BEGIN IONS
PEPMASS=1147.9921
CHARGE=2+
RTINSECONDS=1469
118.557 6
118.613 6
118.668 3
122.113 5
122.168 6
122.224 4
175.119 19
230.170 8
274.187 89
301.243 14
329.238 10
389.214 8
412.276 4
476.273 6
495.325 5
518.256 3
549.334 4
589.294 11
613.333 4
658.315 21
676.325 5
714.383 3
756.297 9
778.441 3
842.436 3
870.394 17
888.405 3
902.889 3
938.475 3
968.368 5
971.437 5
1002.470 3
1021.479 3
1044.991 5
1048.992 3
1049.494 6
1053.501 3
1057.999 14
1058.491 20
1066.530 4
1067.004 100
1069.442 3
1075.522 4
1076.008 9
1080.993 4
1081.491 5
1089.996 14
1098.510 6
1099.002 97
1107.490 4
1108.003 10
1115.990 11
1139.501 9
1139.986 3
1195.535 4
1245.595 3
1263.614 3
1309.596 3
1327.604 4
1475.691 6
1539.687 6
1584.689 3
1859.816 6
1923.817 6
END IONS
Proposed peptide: [TMT6plex]-VM[Oxidation]HTQC[Carbamidomethyl]HSTPDS[Phospho]AEDVR
Probability correct: 0.99
Next best: none close
Mods: a TMT 6/10/11-plex tag on the N-terminus, oxidation on M2, carbamidomethylation on C6 and phosphorylation on S12
Chemical formula: C86[13C]4H145N27[15N]O36PS2
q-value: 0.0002
Protein: Alpha-2-HS-glycoprotein (Ahsg, P29699)
Location: 127-143
Measured neutral mass: 2293.970 Da
Residues whose order the peaks leave open: H7-T9, P10-D11
Fragment matches: 175.119 [y1], 230.170 [intact tag], 274.187 [y2], 301.243 [a1], 329.238 [b1], 389.214 [y3], 412.276 [b2-CH4SO], 476.273 [b2], 518.256 [y4], 549.334 [b3-CH4SO], 589.294 [y5], 613.333 [b3], 658.315 [y6-H3PO4], 714.383 [b4], 756.297 [y6], 778.441 [b5-CH4SO], 842.436 [b5], 870.394 [y8-H3PO4], 938.475 [b6-CH4SO], 968.368 [y8], 971.437 [y9-H3PO4], 1002.470 [b6], 1099.002 [prec-H3PO4^2], 1115.990 [prec-CH4SO^2], 1195.535 [y11-H3PO4], 1263.614 [b9-CH4SO], 1309.596 [b9-H2O], 1327.604 [b9], 1475.691 [b11-CH4SO], 1539.687 [b11], 1923.817 [b15-H3PO4]

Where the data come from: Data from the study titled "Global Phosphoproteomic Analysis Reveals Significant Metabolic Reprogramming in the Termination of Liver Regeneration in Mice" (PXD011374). Origin (species): Mus musculus. Sample details: material: liver; extract: phosphopeptides (IMAC enrichment). The proteins underwent trypsin digestion. Spectra were acquired by HCD fragmentation; the instrument was Q Exactive Plus.